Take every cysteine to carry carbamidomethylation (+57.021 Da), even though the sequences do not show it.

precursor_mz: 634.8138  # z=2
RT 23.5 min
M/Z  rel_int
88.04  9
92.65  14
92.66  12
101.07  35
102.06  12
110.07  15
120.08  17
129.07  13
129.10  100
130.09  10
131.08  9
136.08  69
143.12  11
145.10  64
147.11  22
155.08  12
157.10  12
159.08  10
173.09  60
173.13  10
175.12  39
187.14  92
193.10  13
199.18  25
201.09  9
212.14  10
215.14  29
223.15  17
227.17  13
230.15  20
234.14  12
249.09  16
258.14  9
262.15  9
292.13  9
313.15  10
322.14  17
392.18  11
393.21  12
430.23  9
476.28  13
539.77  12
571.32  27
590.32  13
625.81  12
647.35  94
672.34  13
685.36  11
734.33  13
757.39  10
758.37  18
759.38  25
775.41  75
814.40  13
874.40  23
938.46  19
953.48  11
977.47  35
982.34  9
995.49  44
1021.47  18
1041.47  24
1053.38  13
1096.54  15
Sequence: TATGYQGNTLSR, 0.99
Modified residues: none; Molecular formula: C52H85N17O20; Mass error: -2.1 ppm; Matched intensity: 54%; Cleavages seen: 9 of 11; Observed mass: 1267.613 Da; Order taken from the database: T1-A2, T9-L10
Assignments: 175.12 = y(1), 262.15 = y(2), 476.28 = y(4), 590.32 = y(5), 647.35 = y(6), 775.41 = y(7), 938.46 = y(8), 995.49 = y(9), 1096.54 = y(10), 173.09 = b(2), 757.39 = y(7)-H2O, 758.37 = y(7)-NH3, 539.77 = y(10)-H2O++, 155.08 = b(2)-H2O, 313.15 = b(4)-H2O, 145.10 = a(2), 625.81 = prec-H2O++, 131.08 = internal TG-CO, 159.08 = internal TG, 187.14 = internal TL-CO, 215.14 = internal TL, 292.13 = internal YQ, 322.14 = internal TGY, 101.07 = Q immonium, 136.08 = Y immonium

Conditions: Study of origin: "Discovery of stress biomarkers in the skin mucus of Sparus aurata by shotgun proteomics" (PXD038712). Sample: Sparus aurata. The sample: material: skin mucus; treatment: hypoxia. Proteins were digested with trypsin. Note that the instrument was Q Exactive.